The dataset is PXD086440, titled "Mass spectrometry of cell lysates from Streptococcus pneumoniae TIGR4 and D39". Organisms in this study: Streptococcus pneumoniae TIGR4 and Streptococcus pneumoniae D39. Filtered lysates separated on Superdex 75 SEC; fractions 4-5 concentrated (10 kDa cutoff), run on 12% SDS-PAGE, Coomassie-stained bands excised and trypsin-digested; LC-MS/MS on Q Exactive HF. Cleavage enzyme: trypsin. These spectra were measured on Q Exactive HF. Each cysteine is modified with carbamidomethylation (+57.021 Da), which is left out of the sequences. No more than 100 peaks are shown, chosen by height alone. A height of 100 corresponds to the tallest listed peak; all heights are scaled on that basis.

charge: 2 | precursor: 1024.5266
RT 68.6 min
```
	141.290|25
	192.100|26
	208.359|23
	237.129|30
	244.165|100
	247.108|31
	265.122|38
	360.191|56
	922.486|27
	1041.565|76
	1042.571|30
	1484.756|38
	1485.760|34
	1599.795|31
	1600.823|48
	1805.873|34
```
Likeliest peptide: YTLADGSWIAVRPSGTEPK
Probability: 60%
Peak labels: y2 at 244.165, y10 at 1041.565, y15 at 1599.795, b2 at 265.122, b2-18 at 247.108, b3-18 at 360.191, y10 iso1 at 1042.571